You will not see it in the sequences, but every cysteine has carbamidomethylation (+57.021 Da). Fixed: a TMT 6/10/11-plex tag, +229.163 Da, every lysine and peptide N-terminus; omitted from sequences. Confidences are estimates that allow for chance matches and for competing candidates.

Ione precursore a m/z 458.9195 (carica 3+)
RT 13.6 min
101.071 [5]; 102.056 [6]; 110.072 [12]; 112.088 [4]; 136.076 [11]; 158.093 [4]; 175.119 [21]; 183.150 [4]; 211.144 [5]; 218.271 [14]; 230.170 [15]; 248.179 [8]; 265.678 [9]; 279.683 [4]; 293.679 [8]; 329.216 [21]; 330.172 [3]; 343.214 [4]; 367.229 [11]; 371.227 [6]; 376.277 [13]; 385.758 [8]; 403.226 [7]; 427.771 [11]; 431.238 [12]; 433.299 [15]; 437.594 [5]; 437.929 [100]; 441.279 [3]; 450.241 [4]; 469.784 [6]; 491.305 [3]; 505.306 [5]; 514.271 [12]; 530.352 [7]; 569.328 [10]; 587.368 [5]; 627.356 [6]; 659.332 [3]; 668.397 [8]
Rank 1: HYEEGPGK
Match confidence: 0.99
Calculated mass: 1373.7345 Da
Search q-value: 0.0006
Observed mass: 1373.737 Da
What each peak is:
101.071 [5] (n/a); 102.056 [6] (imm E); 110.072 [12] (imm H); 112.088 [4] (n/a); 136.076 [11] (imm Y); 158.093 [4] (n/a); 175.119 [21] (n/a); 183.150 [4] (n/a); 211.144 [5] (n/a); 218.271 [14] (n/a); 230.170 [15] (cleaved tag); 248.179 [8] (n/a); 265.678 [9] (y_3++); 279.683 [4] (n/a); 293.679 [8] (n/a); 329.216 [21] (n/a); 330.172 [3] (b_3++); 343.214 [4] (n/a); 367.229 [11] (b_1+); 371.227 [6] (n/a); 376.277 [13] (y_1+); 385.758 [8] (n/a); 403.226 [7] (n/a); 427.771 [11] (n/a); 431.238 [12] (n/a); 433.299 [15] (y_2+); 437.594 [5] (n/a); 437.929 [100] (n/a); 441.279 [3] (n/a); 450.241 [4] (n/a); 469.784 [6] (n/a); 491.305 [3] (n/a); 505.306 [5] (n/a); 514.271 [12] (n/a); 530.352 [7] (y_3+); 569.328 [10] (n/a); 587.368 [5] (y_4+); 627.356 [6] (n/a); 659.332 [3] (b_3+); 668.397 [8] (n/a)

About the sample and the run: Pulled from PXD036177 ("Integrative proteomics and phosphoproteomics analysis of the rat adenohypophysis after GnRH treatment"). organism=Rattus norvegicus. Sample details: material: adenohypophysis; multiplexed conditions: negative control and GnRH (gonadorelin) treated. Enzyme: trypsin. How were the spectra acquired? On Q Exactive HF, using HCD.